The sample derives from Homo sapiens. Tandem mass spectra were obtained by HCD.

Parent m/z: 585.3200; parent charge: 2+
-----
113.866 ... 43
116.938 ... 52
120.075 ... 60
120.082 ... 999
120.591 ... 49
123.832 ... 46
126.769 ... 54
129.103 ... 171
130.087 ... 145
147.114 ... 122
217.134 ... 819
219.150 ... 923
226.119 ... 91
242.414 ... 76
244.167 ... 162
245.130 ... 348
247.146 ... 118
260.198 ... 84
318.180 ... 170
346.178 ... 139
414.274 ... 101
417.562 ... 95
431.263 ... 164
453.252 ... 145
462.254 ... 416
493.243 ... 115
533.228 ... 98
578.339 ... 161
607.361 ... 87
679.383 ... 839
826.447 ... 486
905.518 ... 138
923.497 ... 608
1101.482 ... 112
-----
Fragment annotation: 147.114 (y1) | 318.180 (y3) | 431.263 (y4) | 578.339 (y5) | 679.383 (y6) | 826.447 (y7) | 923.497 (y8) | 462.254 (y8++) | 247.146 (b2) | 129.103 (y1-H2O) | 130.087 (y1-NH3) | 453.252 (y8-H2O++) | 219.150 (a2) | 217.134 (internal FP-CO) | 245.130 (internal FP) | 346.178 (internal PFT) | 120.082 (immonium F)
Assignment: VFPFTFLGNK
Estimated confidence: very likely
PTMs: none; Elemental formula: C59H84N12O13; Theoretical neutral mass: 1168.6281 Da; Error: -2.2 ppm; Bonds covered: 7 of 9; Protein's organism: Homo sapiens; Measured neutral mass: 1168.625 Da; Residues whose order the peaks leave open: V1-F2, G8-N9